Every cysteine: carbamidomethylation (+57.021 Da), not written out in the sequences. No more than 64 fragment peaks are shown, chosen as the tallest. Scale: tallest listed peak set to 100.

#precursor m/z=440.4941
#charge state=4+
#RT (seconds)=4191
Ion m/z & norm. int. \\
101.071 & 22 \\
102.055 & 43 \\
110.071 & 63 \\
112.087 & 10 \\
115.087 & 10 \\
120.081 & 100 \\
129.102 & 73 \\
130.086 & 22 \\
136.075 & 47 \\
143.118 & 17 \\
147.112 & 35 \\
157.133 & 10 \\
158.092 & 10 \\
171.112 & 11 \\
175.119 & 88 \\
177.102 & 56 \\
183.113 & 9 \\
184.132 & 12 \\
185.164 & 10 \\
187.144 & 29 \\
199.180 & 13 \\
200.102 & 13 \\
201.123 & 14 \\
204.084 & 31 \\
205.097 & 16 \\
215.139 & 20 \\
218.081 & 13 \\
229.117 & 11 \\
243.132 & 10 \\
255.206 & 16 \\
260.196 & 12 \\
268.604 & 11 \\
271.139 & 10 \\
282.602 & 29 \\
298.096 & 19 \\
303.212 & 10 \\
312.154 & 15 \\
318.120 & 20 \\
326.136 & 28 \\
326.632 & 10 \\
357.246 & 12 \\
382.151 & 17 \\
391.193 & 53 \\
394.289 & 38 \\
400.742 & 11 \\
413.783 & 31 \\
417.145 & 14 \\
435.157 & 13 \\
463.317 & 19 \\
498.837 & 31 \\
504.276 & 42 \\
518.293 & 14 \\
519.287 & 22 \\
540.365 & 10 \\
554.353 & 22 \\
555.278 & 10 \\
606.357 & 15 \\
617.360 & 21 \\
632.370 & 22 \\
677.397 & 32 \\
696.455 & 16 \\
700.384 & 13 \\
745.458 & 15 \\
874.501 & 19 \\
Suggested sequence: HCHEAQAVLGVLLRR - 0.99
Elemental formula: C75H127N27O20S
Matched intensity: 34%
Bond coverage: 9 of 14
Protein match: Transducin beta-like protein 3 (TBL3, Q12788)
Order not fixed by the main ion series: H1-C2, G10-R14
Peak annotations: 101.07 immonium Q; 102.06 immonium E; 110.07 immonium H; 112.09 immonium R-17; 158.09 y1-17; 175.12 y1; 218.08 b3(2+); 271.14 int AQA; 282.60 b4(2+); 298.10 b2; 318.12 b5(2+); 357.25 y6(2+); 382.15 b6(2+); 413.78 y7(2+); 417.15 b3-18; 435.16 b3; 463.32 y8(2+); 498.84 y9(2+); 540.37 y4-17; 554.35 y10-17(2+); 696.46 y6-17

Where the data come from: Source organism: Homo sapiens. Sample details: material: peripheral blood mononuclear cells; treatment: untreated control; extract: nuclear proteins; method: Q Exactive LC-MS/MS. The protease here was trypsin. Frag. method: HCD.